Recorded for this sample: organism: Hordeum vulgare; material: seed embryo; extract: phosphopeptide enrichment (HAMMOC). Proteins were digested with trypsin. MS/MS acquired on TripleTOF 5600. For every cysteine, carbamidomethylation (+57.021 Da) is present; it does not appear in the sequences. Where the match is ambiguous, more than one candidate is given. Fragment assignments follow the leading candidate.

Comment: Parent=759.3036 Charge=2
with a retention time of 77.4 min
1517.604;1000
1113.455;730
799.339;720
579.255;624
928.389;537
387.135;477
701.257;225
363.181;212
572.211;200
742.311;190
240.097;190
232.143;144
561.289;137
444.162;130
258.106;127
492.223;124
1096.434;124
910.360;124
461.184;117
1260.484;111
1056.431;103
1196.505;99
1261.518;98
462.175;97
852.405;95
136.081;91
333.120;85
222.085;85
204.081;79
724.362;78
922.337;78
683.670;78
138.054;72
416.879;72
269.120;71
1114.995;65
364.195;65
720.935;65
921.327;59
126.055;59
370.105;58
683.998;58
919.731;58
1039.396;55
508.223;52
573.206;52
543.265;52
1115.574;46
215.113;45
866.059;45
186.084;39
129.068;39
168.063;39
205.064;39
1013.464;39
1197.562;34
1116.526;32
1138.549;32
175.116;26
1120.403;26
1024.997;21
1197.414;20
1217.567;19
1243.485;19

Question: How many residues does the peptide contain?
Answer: A total of 13 residues.

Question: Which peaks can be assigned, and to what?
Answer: 175.12 = y1, 232.14 = y2, 363.18 = y3, 492.22 = y4, 579.26 = y5, 742.31 = y6, 799.34 = y7, 928.39 = y8, 1056.43 = y9, 1113.46 = y10, 1260.48 = y11, 258.11 = b2, 215.11 = y2-NH3, 910.36 = y8-H2O, 1039.40 = y9-NH3, 1096.43 = y10-NH3, 1243.49 = y11-NH3, 240.10 = b2-H2O, 387.14 = b3-H2O, 444.16 = b4-H2O, 572.21 = b5-H2O, 573.21 = b5-NH3, 701.26 = b6-H2O, 921.33 = b8-H2O, 922.34 = b8-NH3, 205.06 = M[+15.9949]G internal, 333.12 = QM[+15.9949]G internal

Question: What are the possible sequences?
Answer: EQM[+15.9949]GQEGYSEMGR
ID confidence: firm, 99%

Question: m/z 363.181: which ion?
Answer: m/z 363.181, ion y3, the last 3 residues (MGR), charge 1+.

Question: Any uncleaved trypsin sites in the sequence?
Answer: Zero.

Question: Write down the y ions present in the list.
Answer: y1, y2, y3, y4, y5, y6, y7, y8, y9, y10 and y11.

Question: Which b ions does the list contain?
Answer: b2.